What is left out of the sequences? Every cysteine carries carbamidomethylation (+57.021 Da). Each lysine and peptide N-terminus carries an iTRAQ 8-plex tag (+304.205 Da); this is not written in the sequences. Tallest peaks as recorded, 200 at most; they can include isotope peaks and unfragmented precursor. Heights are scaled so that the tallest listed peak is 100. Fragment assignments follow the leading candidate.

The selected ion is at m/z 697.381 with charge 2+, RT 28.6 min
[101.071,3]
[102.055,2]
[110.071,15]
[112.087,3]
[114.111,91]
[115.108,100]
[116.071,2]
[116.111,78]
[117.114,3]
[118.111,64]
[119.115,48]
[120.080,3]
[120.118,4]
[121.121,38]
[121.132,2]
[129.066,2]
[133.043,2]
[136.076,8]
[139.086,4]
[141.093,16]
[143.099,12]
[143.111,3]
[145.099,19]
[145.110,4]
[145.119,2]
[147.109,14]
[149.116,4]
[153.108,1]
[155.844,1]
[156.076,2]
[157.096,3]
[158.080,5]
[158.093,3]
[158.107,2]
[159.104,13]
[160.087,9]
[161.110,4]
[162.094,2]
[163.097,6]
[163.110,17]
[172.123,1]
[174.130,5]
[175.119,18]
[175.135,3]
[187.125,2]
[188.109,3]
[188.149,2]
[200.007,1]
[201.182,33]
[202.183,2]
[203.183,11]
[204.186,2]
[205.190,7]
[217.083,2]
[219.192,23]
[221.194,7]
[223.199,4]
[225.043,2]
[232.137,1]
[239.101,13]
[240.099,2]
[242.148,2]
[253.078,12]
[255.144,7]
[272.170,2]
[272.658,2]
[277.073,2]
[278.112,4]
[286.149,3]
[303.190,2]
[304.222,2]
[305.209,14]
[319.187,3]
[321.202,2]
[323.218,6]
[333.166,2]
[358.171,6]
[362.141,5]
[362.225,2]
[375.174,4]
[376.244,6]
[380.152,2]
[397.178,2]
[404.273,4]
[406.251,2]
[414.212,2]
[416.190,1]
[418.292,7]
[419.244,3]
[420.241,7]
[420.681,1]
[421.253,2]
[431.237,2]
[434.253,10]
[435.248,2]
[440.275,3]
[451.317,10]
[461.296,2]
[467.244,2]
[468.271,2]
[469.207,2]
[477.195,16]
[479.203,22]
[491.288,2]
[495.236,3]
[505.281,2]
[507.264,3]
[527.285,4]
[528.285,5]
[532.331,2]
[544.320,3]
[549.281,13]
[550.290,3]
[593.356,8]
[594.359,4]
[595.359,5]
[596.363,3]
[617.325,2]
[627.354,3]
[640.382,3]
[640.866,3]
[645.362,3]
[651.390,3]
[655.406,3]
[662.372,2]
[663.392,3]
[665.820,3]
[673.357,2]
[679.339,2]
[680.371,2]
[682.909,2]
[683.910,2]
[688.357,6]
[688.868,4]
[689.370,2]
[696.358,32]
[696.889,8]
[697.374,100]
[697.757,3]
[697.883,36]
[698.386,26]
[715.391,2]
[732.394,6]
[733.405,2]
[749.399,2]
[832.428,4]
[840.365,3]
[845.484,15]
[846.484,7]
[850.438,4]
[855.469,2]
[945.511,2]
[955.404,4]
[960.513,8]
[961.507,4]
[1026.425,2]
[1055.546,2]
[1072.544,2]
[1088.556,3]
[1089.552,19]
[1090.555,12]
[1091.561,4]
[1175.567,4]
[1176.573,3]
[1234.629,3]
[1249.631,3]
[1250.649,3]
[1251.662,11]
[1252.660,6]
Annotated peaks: imm. Q = 101.071; imm. E = 102.055; imm. R-NH3 = 112.087; reporter ion = 114.111; reporter ion = 115.108; reporter ion = 116.111; reporter ion = 117.114; reporter ion = 118.111; reporter ion = 119.115; reporter ion = 120.118; reporter ion = 121.121; y1-NH3+ = 158.093; y1+ = 175.119; y2-NH3+ = 286.149; y3-NH3+ = 414.212; y3+ = 431.237; b1+ = 434.253; y4-NH3+ = 527.285; y4+ = 544.320; b2+ = 549.281; y5-H2O+ = 627.354; y5+ = 645.362; b3+ = 662.372; precursor-NH3++ = 688.868; precursor-NH3++ 13C = 689.370; y6+ = 732.394; b4+ = 749.399; b5-H2O+ = 832.428; y7+ = 845.484; y7+ 13C = 846.484; b5+ = 850.438; b6-H2O+ = 945.511; y8+ = 960.513
Candidate peptides:
1. EDLSTLQQR (confidence 99%)
PTMs: only the fixed ones; Formula: C51[13C]7H100N17[15N]O21; Calculated mass: 1392.7516 Da; Cleavages seen: 7 of 8; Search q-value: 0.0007; From protein: Myosin-XVIIIa (C7M84_003716, A0A423TMF8); Species: Penaeus vannamei; Observed mass: 1392.747 Da; Order not shown by the fragments: none

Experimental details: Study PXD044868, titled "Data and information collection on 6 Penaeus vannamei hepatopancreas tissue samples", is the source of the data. The biological material was derived from Penaeus vannamei. The sample: material: hepatopancreas; treatment: white spot syndrome virus infection; time: 12 h post infection. Digestion was done with trypsin. Mass spectrometer used: Q Exactive HF.